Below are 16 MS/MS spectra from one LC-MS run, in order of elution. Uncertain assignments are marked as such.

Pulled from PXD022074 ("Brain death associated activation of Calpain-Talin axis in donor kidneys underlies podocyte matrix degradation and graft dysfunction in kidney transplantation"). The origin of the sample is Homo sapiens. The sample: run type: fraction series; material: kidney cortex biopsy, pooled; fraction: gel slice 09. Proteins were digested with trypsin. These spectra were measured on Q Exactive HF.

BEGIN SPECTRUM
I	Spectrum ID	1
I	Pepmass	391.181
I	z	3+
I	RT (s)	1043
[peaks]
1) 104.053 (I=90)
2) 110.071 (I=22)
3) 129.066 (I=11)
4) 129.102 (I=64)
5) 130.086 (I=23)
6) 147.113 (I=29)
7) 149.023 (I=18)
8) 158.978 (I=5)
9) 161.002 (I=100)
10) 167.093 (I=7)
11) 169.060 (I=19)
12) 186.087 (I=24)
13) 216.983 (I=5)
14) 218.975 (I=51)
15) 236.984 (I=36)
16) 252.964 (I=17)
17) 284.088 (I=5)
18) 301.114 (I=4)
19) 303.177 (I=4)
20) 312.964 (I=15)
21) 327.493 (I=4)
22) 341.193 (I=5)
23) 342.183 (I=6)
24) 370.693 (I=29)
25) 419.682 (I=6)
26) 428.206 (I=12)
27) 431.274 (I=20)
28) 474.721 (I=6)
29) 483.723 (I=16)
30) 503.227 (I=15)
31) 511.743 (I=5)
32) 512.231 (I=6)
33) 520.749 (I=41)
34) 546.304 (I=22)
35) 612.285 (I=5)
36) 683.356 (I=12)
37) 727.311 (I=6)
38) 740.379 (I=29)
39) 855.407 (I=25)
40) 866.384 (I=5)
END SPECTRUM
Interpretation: MGQDGHDRGAK
Posterior probability: 99%
Monoisotopic mass: 1170.5200 Da | Backbone bonds with an ion: 7 of 10 | Source protein: Methylmalonyl-CoA mutase, mitochondrial (MMUT, P22033)
Assigned peaks: M immonium (104.053) | H immonium (110.071) | GA internal (129.066) | y1-H2O (129.102) | y1-NH3 (130.086) | y1 (147.113) | GQ internal (186.087) | GQD internal (301.114) | y6++ (342.183) | y7++ (370.693) | y8++ (428.206) | y4 (431.274) | y9-NH3++ (483.723) | y10-H2O++ (511.743) | y10-NH3++ (512.231) | y10++ (520.749) | y5 (546.304) | y6 (683.356) | y7 (740.379) | y8 (855.407)

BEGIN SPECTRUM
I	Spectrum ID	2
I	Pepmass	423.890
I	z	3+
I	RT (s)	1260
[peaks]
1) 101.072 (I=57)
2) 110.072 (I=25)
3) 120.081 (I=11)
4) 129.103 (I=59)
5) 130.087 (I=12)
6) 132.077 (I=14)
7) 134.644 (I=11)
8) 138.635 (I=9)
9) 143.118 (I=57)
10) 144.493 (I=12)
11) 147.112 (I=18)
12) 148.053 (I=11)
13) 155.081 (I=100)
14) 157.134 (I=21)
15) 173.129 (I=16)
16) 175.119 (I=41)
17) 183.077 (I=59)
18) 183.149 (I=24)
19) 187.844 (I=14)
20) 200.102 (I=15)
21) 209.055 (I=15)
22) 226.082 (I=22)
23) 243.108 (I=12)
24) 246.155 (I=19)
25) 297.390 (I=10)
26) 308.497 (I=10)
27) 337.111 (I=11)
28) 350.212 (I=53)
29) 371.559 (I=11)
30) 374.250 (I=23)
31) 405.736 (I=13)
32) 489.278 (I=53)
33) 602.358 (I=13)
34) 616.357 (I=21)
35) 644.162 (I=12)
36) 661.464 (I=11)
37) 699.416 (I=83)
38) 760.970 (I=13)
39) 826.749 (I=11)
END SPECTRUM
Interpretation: EAQNQPIDKAR
Posterior probability: 99%
Monoisotopic mass: 1268.6473 Da | Backbone bonds with an ion: 6 of 10 | Source protein: Cleavage stimulation factor subunit 3 (CSTF3, Q12996)
Assigned peaks: Q immonium (101.072) | y1 (175.119) | b2-H2O (183.077) | y2 (246.155) | y6++ (350.212) | y3 (374.250) | y4 (489.278) | y5 (602.358) | y6 (699.416)

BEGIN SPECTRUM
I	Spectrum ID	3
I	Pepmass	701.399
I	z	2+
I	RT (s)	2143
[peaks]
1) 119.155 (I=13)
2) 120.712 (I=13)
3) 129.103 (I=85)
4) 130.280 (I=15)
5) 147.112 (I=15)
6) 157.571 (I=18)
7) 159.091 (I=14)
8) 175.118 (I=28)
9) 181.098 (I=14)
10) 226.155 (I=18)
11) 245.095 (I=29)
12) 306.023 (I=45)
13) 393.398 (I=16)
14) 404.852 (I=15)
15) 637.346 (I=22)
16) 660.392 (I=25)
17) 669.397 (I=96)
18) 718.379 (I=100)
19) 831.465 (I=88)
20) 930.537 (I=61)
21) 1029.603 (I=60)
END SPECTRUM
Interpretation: KPM(+15.99)VVLGSSALQR
Posterior probability: 99%
Monoisotopic mass: 1400.7810 Da | Backbone bonds with an ion: 7 of 12 | Source protein: NADH-ubiquinone oxidoreductase 75 kDa subunit, mitochondrial (NDUFS1, P28331)
Assigned peaks: y1 (175.118) | b2 (226.155) | PM(+15.99) internal (245.095) | y12++ (637.346) | precursor-CH4SO++ (669.397) | y7 (718.379) | y8 (831.465) | y9 (930.537) | y10 (1029.603)

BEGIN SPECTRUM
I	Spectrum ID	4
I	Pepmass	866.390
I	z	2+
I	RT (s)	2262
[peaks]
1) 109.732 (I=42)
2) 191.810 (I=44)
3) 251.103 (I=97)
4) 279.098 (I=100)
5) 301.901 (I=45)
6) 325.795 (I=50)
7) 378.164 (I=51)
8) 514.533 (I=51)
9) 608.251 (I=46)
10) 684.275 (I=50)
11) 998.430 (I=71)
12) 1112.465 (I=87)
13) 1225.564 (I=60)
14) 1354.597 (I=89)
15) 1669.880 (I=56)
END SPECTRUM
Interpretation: DYVEINGEKYC(+57.02)GER
Posterior probability: 90%
Monoisotopic mass: 1730.7570 Da | Backbone bonds with an ion: 6 of 13 | Source protein: Suppressor of tumorigenicity 14 protein (ST14, Q9Y5Y6)
Assigned peaks: a2 (251.103) | b2 (279.098) | b3 (378.164) | y5 (684.275) | y8 (998.430) | y9 (1112.465) | y10 (1225.564) | y11 (1354.597)

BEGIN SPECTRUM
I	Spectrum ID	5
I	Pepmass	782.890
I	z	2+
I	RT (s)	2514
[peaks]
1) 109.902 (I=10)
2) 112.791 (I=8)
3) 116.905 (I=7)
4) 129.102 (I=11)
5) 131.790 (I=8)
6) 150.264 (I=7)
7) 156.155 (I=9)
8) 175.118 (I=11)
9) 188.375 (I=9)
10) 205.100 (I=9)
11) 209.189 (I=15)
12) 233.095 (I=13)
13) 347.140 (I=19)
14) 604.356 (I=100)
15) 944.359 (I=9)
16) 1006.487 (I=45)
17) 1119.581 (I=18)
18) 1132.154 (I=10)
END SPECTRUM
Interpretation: TMNVLAESDPGFKR
Posterior probability: 90%
Monoisotopic mass: 1563.7715 Da | Backbone bonds with an ion: 6 of 13 | Source protein: Protein NOXP20 (FAM114A1, Q8IWE2)
Assigned peaks: y1 (175.118) | a2 (205.100) | b2 (233.095) | b3 (347.140) | y5 (604.356) | y9 (1006.487) | y10 (1119.581)

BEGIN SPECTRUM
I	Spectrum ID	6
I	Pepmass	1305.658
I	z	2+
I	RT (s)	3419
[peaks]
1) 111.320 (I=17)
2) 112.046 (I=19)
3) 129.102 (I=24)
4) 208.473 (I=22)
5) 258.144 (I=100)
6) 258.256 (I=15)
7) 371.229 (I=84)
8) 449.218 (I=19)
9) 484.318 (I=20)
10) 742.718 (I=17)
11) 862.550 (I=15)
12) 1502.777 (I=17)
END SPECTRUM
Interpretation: SAVLISSKPGC(+57.02)FIAGADINM(+15.99)LAAC(+57.02)K
Posterior probability: 60%
Assigned peaks: y1-H2O (129.102) | b3 (258.144) | b4 (371.229) | y4 (449.218) | b5 (484.318)

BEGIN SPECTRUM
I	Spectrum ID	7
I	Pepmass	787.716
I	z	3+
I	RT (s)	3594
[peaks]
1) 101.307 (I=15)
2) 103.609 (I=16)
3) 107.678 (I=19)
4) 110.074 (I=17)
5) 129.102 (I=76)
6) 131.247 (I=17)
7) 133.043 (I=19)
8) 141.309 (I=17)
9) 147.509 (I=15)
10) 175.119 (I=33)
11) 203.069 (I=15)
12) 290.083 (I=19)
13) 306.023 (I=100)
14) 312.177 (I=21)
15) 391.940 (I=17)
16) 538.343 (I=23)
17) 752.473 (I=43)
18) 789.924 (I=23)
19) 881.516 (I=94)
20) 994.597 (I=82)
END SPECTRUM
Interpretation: DSKC(+57.02)EYPAAC(+57.02)NALETLLIHR
Posterior probability: 90%
Monoisotopic mass: 2360.1253 Da | Backbone bonds with an ion: 8 of 19 | Source protein: Delta-1-pyrroline-5-carboxylate synthase (ALDH18A1, P54886)
Assigned peaks: H immonium (110.074) | C(cam) immonium (133.043) | y1 (175.119) | b2 (203.069) | y2 (312.177) | y4 (538.343) | y6 (752.473) | y14++ (789.924) | y7 (881.516) | y8 (994.597)

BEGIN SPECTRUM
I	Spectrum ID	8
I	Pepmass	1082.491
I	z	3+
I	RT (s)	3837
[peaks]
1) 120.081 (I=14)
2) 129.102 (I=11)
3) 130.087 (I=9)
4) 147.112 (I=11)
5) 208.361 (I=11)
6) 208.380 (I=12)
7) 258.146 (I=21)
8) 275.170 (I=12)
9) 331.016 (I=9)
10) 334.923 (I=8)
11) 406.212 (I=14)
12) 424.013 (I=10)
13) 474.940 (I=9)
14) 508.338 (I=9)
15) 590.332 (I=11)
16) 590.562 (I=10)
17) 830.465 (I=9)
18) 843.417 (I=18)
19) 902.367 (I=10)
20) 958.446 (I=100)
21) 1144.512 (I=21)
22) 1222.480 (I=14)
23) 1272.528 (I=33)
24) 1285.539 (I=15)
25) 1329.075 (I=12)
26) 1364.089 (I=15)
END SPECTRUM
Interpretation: IRLDETDDPDDYGDRESGC(+57.02)SFVLALMQK
Posterior probability: 90%
Monoisotopic mass: 3244.4653 Da | Backbone bonds with an ion: 9 of 27 | Source protein: Calpain-1 catalytic subunit (CAPN1, P07384)
Assigned peaks: F immonium (120.081) | y1-H2O (129.102) | y1-NH3 (130.087) | y1 (147.112) | y2-NH3 (258.146) | y2 (275.170) | y3 (406.212) | y5 (590.332) | b7 (843.417) | b8 (958.446) | y20++ (1144.512) | b21++ (1222.480) | b11 (1285.539) | b24++ (1364.089)

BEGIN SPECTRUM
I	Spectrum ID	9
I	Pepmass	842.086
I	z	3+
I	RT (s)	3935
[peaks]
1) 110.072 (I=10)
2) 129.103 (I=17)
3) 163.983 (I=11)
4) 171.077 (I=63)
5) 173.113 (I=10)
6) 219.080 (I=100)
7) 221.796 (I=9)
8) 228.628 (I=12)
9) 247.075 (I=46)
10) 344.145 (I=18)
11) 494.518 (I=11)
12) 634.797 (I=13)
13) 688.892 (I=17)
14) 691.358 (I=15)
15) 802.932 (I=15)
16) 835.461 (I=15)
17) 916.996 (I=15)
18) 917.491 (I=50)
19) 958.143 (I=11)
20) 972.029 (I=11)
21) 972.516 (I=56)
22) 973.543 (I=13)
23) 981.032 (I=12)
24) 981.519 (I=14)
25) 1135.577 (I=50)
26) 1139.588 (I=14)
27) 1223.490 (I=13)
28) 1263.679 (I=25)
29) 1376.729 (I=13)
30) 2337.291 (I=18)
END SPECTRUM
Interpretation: DMTSEQLDDILKYHTEIVFAR
Posterior probability: 90%
Monoisotopic mass: 2523.2315 Da | Backbone bonds with an ion: 9 of 20 | Source protein: Sodium/potassium-transporting ATPase subunit alpha-1 (ATP1A1, P05023)
Assigned peaks: H immonium (110.072) | a2 (219.080) | b2 (247.075) | LDD internal (344.145) | y11++ (688.892) | y13++ (802.932) | y7 (835.461) | y15++ (916.996) | y16-H2O++ (972.029) | y8 (972.516) | y16++ (981.032) | y9 (1135.577) | y19++ (1139.588) | y10 (1263.679)

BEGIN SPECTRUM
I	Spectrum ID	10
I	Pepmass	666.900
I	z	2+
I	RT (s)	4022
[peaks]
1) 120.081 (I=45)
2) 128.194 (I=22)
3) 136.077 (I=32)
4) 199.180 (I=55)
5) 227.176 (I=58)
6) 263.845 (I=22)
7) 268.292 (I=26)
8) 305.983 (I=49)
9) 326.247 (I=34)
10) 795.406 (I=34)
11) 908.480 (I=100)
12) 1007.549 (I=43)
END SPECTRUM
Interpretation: LIVVLSDAFLSR
Posterior probability: 90%
Monoisotopic mass: 1331.7813 Da | Backbone bonds with an ion: 4 of 11 | Source protein: Single Ig IL-1-related receptor (SIGIRR, Q6IA17)
Assigned peaks: F immonium (120.081) | a2 (199.180) | b2 (227.176) | b3 (326.247) | y7 (795.406) | y8 (908.480) | y9 (1007.549)

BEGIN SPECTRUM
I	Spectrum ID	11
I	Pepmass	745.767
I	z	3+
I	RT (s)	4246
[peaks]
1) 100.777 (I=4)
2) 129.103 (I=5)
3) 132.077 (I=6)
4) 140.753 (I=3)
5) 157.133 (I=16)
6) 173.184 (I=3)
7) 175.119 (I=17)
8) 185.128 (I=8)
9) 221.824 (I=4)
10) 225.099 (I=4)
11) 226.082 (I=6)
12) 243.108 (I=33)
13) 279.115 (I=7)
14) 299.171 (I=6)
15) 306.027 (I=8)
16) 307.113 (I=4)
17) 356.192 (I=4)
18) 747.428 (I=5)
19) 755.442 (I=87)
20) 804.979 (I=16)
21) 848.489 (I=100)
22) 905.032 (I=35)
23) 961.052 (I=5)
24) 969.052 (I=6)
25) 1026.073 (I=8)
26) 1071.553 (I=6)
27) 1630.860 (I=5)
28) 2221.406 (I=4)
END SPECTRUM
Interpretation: ALNQLSVPLGQLREEVLSLR
Posterior probability: 90%
Monoisotopic mass: 2234.2747 Da | Backbone bonds with an ion: 7 of 19 | Source protein: Conserved oligomeric Golgi complex subunit 2 (COG2, Q14746)
Assigned peaks: a2 (157.133) | y1 (175.119) | b2 (185.128) | NQ internal (243.108) | b3 (299.171) | LNQ internal (356.192) | y13++ (755.442) | y14++ (804.979) | y15++ (848.489) | y16++ (905.032) | y17++ (969.052) | y18++ (1026.073)

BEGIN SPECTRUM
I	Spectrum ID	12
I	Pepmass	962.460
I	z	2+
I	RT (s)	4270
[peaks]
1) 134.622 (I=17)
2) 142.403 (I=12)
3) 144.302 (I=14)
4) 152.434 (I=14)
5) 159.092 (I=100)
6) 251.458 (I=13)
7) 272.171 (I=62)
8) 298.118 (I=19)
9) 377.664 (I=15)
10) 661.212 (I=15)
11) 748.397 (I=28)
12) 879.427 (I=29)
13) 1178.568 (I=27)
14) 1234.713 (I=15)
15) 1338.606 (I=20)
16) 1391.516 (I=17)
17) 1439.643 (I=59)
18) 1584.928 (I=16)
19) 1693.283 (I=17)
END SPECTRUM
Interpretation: GLWQTC(+57.02)GELMFSLEPR
Posterior probability: 90%
Monoisotopic mass: 1922.9019 Da | Backbone bonds with an ion: 6 of 15 | Source protein: Dipeptidyl peptidase 3 (DPP3, Q9NY33)
Assigned peaks: W immonium (159.092) | y2 (272.171) | y6 (748.397) | y7 (879.427) | y10 (1178.568) | y11 (1338.606) | y12 (1439.643)

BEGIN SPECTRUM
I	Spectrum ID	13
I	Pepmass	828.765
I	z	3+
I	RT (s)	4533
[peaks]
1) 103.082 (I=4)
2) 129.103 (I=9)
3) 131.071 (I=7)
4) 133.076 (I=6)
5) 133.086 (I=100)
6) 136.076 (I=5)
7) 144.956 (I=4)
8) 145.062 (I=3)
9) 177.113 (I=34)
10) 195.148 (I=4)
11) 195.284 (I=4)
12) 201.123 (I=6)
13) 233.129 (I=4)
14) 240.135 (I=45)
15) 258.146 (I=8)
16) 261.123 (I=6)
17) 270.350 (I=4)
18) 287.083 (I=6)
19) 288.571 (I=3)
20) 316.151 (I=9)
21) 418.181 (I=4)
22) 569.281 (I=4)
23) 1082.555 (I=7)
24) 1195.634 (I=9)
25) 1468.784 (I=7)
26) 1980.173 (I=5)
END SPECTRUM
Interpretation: GSLLGC(+57.02)SIDISSVLDMEAITFKK
Posterior probability: 60%
Assigned peaks: y1-H2O (129.103) | b2 (145.062) | b3-H2O (240.135) | b3 (258.146) | SID internal (316.151) | y9 (1082.555) | y10 (1195.634) | y13 (1468.784)

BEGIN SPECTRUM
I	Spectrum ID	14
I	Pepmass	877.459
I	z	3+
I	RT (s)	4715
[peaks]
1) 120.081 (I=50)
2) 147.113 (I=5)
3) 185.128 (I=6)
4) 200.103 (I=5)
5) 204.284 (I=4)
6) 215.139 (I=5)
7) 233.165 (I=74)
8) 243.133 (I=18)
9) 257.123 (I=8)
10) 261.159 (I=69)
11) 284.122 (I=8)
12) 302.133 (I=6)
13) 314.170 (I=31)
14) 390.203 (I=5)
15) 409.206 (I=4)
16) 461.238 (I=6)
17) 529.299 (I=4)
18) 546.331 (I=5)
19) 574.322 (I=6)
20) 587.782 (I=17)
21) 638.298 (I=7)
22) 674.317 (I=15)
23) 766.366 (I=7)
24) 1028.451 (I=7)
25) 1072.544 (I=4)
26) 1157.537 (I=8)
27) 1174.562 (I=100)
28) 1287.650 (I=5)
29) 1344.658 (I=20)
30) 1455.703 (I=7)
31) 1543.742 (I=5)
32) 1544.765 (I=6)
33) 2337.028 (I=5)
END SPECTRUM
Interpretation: LFLEALVDSVAQGIPFQQHQFDK
Posterior probability: 90%
Monoisotopic mass: 2629.3540 Da | Backbone bonds with an ion: 9 of 22 | Source protein: Alpha-N-acetylglucosaminidase (NAGLU, P54802)
Assigned peaks: F immonium (120.081) | y1 (147.113) | AL internal (185.128) | AQ internal (200.103) | LE-CO internal (215.139) | a2 (233.165) | LE internal (243.133) | QQ internal (257.123) | b2 (261.159) | VDS-H2O internal (284.122) | VDS internal (302.133) | LEA internal (314.170) | FLE internal (390.203) | y3 (409.206) | FLEA internal (461.238) | a5 (546.331) | b5 (574.322) | y9++ (587.782) | PFQQH internal (638.298) | y5 (674.317) | y9-NH3 (1157.537) | y9 (1174.562) | y10 (1287.650) | y11 (1344.658) | y12-NH3 (1455.703) | y13 (1543.742)

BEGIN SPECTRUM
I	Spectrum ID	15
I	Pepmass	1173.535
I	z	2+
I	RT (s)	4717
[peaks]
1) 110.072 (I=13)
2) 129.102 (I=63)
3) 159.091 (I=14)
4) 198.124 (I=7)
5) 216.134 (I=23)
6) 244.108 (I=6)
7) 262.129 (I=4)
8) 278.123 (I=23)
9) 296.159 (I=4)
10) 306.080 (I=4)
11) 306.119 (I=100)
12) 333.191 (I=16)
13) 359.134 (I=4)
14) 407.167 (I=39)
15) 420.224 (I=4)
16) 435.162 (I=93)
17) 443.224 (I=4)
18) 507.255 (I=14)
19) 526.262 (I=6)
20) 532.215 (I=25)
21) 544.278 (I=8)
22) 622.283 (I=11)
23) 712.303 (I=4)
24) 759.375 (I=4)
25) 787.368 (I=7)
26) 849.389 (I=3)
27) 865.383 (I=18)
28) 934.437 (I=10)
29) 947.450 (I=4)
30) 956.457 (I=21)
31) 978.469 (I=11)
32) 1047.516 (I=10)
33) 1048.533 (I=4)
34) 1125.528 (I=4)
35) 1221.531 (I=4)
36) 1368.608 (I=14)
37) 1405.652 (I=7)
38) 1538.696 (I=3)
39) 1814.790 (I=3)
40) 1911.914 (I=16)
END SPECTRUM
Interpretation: (-17.03)-QGHEPPTFTGWFLGWDSSKW
Posterior probability: 99%
Monoisotopic mass: 2345.0542 Da | Backbone bonds with an ion: 11 of 19 | Source protein: Scinderin (SCIN, Q9Y6U3)
Assigned peaks: H immonium (110.072) | W immonium (159.091) | SK-H2O internal (198.124) | SK internal (216.134) | GW internal (244.108) | a3 (278.123) | PPT internal (296.159) | b3 (306.119) | y2 (333.191) | GWD internal (359.134) | a4 (407.167) | y3 (420.224) | b4 (435.162) | y4 (507.255) | b5 (532.215) | PPTFT internal (544.278) | y5 (622.283) | b7-H2O (712.303) | y7 (865.383) | y16-H2O++ (947.450) | y16++ (956.457) | y8 (978.469) | y9 (1125.528) | b11 (1221.531) | b12 (1368.608) | b14 (1538.696) | y16 (1911.914)

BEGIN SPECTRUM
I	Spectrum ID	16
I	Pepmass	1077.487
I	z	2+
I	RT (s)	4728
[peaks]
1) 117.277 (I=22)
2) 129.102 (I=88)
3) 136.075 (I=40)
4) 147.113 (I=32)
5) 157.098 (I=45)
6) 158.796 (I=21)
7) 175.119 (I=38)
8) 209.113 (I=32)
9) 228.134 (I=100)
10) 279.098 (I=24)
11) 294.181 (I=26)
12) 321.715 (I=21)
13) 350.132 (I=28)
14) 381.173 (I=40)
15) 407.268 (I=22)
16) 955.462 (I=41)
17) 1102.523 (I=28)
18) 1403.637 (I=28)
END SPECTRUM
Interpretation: GVAYDSSADWFSLGC(+57.02)MLFK
Posterior probability: 90%
Monoisotopic mass: 2152.9598 Da | Backbone bonds with an ion: 8 of 18 | Source protein: Beta-adrenergic receptor kinase 1 (GRK2, P25098)
Assigned peaks: a2 (129.102) | Y immonium (136.075) | y1 (147.113) | b2 (157.098) | b3 (228.134) | YD internal (279.098) | y2 (294.181) | AYD internal (350.132) | y3 (407.268) | y8 (955.462) | y9 (1102.523) | y11 (1403.637)